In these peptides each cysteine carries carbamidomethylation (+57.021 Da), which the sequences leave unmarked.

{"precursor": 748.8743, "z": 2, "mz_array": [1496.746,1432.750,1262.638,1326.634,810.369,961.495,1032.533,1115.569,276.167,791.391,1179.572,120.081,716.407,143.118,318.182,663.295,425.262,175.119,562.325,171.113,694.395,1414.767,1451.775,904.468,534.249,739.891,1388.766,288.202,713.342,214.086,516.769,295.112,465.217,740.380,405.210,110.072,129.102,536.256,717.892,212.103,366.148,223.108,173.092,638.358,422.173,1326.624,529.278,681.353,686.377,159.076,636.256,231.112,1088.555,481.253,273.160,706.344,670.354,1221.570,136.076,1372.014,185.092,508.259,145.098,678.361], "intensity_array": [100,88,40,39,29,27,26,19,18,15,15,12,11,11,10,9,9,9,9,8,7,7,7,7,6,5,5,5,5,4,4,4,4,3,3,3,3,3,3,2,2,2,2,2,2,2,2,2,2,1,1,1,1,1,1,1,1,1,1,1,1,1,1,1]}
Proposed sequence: AVFM(ox)AGLKEEETR
Certainty: 99%
Chemical formula: C64H105N17O22S; Calculated monoisotopic mass: 1495.7341 Da; Mass error: -0.0 ppm; Matched intensity: 62%; Protein match: Transport protein USO1 (SMACR_09359, A0A8S8ZFR5); Protein positions: 1828-1840; Observed mass: 1495.734 Da; Order not fixed by the main ion series: A1-V2
Peak labels:
p	1496.746
y11-CH4SO	1262.638
y11	1326.634
y8	961.495
y9	1032.533
y10-CH4SO	1115.569
y2	276.167
y6	791.391
y10	1179.572
imm F	120.081
a2	143.118
b3	318.182
y5	663.295
y1	175.119
b2	171.113
y7	904.468
y4	534.249
y9²⁺	516.769
b4	465.217
y3	405.210
b5	536.256
internal-FM(ox)A	366.148
b6-CH4SO	529.278
y8²⁺	481.253
b11	1221.570
y9-NH3²⁺	508.259

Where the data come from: The analysed material came from Sordaria macrospora. Mycelium grown 3 d in liquid BMM; anti-TagRFP-T immunoprecipitation on Protein G Dynabeads; SDS-PAGE, lanes cut into 4 pieces, tryptic in-gel digestion, C18 StageTips; nanoLC C18 94 min gradient, Q Exactive HF, top10 HCD DDA; MaxQuant LFQ. Sample details: material: mycelium; medium: biomalt maize medium (BMM), liquid; time: 3 days growth; extract: anti-TagRFP-T pulldown, in-gel tryptic digest. Protease used: trypsin. Mass spectrometer: Q Exactive HF. The software merged each recognised isotope cluster into one peak at charge 1.